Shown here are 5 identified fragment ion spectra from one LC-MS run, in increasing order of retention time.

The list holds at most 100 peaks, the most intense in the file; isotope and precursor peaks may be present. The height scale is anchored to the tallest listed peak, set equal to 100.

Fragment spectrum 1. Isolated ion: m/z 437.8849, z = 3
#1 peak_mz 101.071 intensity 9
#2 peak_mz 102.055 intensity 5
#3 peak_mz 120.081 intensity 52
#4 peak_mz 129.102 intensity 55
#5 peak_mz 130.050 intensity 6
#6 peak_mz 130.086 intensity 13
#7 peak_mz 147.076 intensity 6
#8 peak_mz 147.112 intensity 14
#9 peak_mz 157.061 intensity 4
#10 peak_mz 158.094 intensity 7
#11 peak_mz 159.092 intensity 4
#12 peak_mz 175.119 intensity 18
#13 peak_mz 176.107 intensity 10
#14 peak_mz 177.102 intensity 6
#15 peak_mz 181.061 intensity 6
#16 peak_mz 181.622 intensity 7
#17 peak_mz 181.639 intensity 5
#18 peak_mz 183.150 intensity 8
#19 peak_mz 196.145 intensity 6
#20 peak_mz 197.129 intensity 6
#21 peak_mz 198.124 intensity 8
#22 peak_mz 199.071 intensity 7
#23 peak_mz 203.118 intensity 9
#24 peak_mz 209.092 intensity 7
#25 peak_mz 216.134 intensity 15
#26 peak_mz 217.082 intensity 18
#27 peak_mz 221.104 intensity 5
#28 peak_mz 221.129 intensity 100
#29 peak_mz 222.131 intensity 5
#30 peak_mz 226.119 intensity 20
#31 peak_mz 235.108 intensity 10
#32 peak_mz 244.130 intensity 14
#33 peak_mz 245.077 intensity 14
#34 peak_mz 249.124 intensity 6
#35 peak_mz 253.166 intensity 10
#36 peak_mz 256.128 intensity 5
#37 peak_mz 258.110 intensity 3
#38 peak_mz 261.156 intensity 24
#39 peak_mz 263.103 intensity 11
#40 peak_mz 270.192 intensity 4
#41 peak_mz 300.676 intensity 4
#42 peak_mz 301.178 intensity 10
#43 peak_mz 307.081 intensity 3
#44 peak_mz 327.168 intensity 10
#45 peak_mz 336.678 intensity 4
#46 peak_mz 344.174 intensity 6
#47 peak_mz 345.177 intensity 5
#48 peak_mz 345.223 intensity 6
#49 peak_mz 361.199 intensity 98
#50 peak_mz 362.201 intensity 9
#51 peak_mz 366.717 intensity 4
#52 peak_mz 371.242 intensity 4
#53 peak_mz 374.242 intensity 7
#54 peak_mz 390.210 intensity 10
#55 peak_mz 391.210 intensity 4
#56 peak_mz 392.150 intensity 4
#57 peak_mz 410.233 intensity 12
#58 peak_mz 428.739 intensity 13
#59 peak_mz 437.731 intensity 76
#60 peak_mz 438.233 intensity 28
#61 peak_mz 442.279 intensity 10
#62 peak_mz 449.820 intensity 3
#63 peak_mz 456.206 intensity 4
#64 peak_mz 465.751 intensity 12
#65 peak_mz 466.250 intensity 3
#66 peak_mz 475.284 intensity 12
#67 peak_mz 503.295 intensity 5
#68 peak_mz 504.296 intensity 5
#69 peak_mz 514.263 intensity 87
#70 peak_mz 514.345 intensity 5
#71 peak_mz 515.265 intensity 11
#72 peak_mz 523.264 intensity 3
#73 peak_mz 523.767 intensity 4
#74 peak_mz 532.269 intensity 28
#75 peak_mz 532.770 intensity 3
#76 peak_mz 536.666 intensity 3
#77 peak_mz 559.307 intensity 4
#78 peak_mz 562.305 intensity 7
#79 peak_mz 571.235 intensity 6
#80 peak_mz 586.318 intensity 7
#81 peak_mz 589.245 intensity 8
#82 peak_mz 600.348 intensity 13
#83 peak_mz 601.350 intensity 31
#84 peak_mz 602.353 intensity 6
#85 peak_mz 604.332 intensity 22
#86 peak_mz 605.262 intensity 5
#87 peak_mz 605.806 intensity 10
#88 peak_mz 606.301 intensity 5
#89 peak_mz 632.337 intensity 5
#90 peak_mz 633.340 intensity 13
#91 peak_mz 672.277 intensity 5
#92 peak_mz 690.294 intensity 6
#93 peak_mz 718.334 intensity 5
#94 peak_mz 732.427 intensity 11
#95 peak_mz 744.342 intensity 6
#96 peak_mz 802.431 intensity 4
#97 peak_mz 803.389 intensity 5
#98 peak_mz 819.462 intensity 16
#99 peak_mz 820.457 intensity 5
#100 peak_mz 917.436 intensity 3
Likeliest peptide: TFDESKETINK (confidence 0.99)
Modifications: none | Formula: C56H90N14O22 | Calculated monoisotopic mass: 1310.6354 Da | Measured neutral mass: 1310.633 Da | Residues whose order the peaks leave open: D3-E4
Explained peaks:
| m/z | ion |
|---|---|
| 102.055 | imm E |
| 120.081 | imm F |
| 129.102 | y1-H2O+ |
| 130.086 | y1-NH3+ |
| 147.112 | y1+ |
| 221.129 | a2+ |
| 222.131 | a2+ M+1 |
| 244.130 | y2-NH3+ |
| 249.124 | b2+ |
| 261.156 | y2+ |
| 327.168 | int ESK-H2O |
| 345.177 | int ESK |
| 366.717 | y6++ |
| 374.242 | y3+ |
| 392.150 | int FDE |
| 410.233 | y7++ |
| 465.751 | y8-H2O++ |
| 466.250 | y8-H2O++ M+1 |
| 475.284 | y4+ |
| 523.264 | y9-H2O++ |
| 523.767 | y9-H2O++ M+1 |
| 532.269 | y9++ |
| 532.770 | y9++ M+1 |
| 586.318 | y5-H2O+ |
| 604.332 | y5+ |
| 605.806 | y10++ |
| 606.301 | y10++ M+1 |
| 732.427 | y6+ |
| 802.431 | y7-NH3+ |
| 819.462 | y7+ |

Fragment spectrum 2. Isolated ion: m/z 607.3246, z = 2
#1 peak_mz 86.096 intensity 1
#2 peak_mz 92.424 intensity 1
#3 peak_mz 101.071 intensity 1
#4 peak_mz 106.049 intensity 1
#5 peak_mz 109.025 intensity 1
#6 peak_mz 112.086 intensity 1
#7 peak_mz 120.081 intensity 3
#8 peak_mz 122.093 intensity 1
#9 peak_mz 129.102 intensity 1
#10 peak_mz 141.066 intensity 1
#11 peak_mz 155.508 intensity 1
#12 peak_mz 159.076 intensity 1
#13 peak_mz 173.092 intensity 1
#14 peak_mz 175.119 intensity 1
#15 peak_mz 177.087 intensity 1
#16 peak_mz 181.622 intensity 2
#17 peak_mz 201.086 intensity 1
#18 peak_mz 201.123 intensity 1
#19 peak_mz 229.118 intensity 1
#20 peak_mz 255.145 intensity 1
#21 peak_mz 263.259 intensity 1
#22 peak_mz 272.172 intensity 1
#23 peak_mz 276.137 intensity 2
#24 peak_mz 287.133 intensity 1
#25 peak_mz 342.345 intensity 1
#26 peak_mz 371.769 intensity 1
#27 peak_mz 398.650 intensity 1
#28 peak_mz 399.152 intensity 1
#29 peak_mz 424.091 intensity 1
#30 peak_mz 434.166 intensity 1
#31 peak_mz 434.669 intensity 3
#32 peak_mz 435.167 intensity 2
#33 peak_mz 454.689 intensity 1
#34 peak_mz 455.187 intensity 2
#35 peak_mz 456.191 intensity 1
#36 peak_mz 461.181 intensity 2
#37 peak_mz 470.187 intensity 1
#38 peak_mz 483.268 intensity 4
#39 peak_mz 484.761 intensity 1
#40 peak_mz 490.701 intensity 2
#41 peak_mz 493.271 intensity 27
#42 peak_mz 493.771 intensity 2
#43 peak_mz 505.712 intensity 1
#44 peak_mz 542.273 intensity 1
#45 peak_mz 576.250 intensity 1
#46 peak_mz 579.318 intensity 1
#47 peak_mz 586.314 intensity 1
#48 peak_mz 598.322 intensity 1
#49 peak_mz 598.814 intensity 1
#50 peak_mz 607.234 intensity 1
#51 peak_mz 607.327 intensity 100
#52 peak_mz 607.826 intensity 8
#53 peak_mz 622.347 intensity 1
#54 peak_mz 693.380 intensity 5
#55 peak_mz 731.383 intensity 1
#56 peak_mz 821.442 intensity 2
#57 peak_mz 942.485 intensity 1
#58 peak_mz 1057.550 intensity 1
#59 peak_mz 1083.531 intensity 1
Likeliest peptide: LDFQARPNPR (confidence 0.90)
Modifications: none | Formula: C53H84N18O15 | Calculated monoisotopic mass: 1212.6364 Da | Measured neutral mass: 1212.635 Da | Residues whose order the peaks leave open: L1-D2, F3-R6, P7-N8
Explained peaks:
| m/z | ion |
|---|---|
| 86.096 | imm L/I |
| 101.071 | imm Q |
| 112.086 | imm R-NH3 |
| 120.081 | imm F |
| 175.119 | y1+ |
| 201.123 | a2+ |
| 229.118 | b2+ |
| 255.145 | y2-NH3+ |
| 272.172 | y2+ |
| 276.137 | int FQ |
| 483.268 | y4+ |
| 484.761 | y8-NH3++ |
| 493.271 | y8++ |
| 493.771 | y8++ M+1 |
| 542.273 | y9-NH3++ |
| 598.322 | precursor-H2O++ |
| 598.814 | precursor-NH3++ |
| 607.327 | precursor++ |
| 607.826 | precursor++ M+1 |
| 622.347 | y5-NH3+ |
| 693.380 | y6-NH3+ |
| 731.383 | b6+ |
| 821.442 | y7-NH3+ |
| 942.485 | b8+ |
| 1083.531 | y9-NH3+ |

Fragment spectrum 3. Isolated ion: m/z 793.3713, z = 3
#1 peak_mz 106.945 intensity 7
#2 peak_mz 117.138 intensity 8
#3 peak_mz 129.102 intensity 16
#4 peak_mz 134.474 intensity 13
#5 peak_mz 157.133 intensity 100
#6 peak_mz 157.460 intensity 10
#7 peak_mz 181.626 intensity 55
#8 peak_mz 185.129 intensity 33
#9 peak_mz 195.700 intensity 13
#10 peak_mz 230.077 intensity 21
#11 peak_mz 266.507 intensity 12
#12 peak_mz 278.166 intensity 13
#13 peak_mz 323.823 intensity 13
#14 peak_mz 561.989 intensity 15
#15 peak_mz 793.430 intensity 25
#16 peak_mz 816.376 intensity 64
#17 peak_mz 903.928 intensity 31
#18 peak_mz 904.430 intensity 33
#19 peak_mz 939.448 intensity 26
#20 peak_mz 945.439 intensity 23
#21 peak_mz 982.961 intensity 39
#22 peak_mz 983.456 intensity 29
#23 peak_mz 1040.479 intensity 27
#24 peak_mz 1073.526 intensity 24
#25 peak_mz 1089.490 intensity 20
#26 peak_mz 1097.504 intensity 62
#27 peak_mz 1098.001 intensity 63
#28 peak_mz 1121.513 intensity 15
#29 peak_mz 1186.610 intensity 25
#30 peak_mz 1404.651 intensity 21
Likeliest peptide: AINDSASSEVSMIKEPADQEEK (confidence 0.90)
Modifications: none | Formula: C97H160N26O41S | Calculated monoisotopic mass: 2377.0955 Da | Measured neutral mass: 2377.092 Da | Residues whose order the peaks leave open: A1-I2, S7-V10, S11-M12, K14-E15, P16-K22
Explained peaks:
| m/z | ion |
|---|---|
| 129.102 | y1-H2O+ |
| 157.133 | a2+ |
| 185.129 | b2+ |
| 230.077 | int ND |
| 816.376 | y7+ |
| 903.928 | y16++ |
| 904.430 | y16++ M+1 |
| 939.448 | y17++ |
| 982.961 | y18++ |
| 983.456 | y18++ M+1 |
| 1040.479 | y19++ |
| 1073.526 | y9+ |
| 1097.504 | y20++ |
| 1098.001 | y20++ M+1 |
| 1186.610 | y10+ |
| 1404.651 | y12+ |

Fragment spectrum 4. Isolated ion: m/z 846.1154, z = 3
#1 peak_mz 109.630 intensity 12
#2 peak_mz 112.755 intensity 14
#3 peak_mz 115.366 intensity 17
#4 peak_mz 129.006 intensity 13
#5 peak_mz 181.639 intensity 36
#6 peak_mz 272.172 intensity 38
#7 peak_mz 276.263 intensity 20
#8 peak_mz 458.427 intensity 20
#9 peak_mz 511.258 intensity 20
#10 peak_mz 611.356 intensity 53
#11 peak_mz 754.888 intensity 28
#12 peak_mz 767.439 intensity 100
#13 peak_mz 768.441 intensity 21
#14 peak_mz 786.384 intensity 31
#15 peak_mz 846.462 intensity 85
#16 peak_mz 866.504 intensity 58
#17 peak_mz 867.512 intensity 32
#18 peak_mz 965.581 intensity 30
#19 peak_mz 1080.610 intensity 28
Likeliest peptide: GIM(ox)KPRPVSQAM(ox)QDVVGVPEIPR (confidence 0.90)
Modifications: oxidation on M3 and oxidation on M12 | Formula: C109H186N32O33S2 | Calculated monoisotopic mass: 2535.3301 Da | Measured neutral mass: 2535.324 Da | Residues whose order the peaks leave open: G1-Q13, G17-V18, P19-I21, P22-R23
Explained peaks:
| m/z | ion |
|---|---|
| 272.172 | y2+ |
| 611.356 | y5+ |
| 767.439 | y7+ |
| 768.441 | y7+ M+1 |
| 786.384 | b14++ |
| 866.504 | y8+ |
| 867.512 | y8+ M+1 |
| 965.581 | y9+ |
| 1080.610 | y10+ |

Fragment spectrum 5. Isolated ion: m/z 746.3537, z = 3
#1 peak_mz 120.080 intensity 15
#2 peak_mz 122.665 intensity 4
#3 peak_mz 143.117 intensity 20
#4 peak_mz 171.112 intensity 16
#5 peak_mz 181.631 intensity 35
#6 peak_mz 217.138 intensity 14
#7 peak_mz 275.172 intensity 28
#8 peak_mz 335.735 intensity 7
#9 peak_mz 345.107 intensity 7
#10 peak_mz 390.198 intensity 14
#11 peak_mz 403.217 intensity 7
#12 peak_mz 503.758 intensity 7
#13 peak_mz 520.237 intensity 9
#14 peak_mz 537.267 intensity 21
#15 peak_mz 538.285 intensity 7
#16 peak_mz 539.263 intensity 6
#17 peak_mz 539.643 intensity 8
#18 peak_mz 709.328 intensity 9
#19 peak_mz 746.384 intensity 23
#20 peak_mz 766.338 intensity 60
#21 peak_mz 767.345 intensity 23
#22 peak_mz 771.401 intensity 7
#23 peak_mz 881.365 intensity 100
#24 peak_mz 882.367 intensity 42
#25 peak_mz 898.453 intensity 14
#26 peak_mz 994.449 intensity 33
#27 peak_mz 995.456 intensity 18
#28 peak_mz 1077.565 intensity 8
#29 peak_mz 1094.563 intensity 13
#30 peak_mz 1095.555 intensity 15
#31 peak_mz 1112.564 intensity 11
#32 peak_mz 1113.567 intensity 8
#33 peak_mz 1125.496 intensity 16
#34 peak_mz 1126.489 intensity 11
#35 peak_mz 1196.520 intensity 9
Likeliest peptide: GLAGGLNGLNSSAMIDGGDFDGAK (confidence 0.90)
Modifications: none | Formula: C93H149N27O35S | Calculated monoisotopic mass: 2236.0430 Da | Measured neutral mass: 2236.039 Da | Residues whose order the peaks leave open: G1-L2, A3-S12, G18-D19, G22-K24
Explained peaks:
| m/z | ion |
|---|---|
| 120.080 | imm F |
| 143.117 | a2+ |
| 171.112 | b2+ |
| 275.172 | y3+ |
| 345.107 | int DGGD |
| 390.198 | y4+ |
| 520.237 | y5-NH3+ |
| 537.267 | y5+ |
| 709.328 | y7+ |
| 766.338 | y8+ |
| 767.345 | y8+ M+1 |
| 881.365 | y9+ |
| 882.367 | y9+ M+1 |
| 994.449 | y10+ |
| 995.456 | y10+ M+1 |
| 1094.563 | b13-H2O+ |
| 1095.555 | b13-NH3+ |
| 1112.564 | b13+ |
| 1113.567 | b13+ M+1 |
| 1125.496 | y11+ |
| 1196.520 | y12+ |

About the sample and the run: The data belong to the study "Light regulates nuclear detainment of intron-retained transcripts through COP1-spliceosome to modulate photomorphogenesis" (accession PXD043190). Taxonomy: Arabidopsis thaliana. Experimental condition: genotype: DCS1 overexpression (YFP tag); treatment: immunoprecipitation bait DCS1 (YFP tag). Digestion was done with trypsin. Which instrument and fragmentation? Orbitrap Fusion and HCD.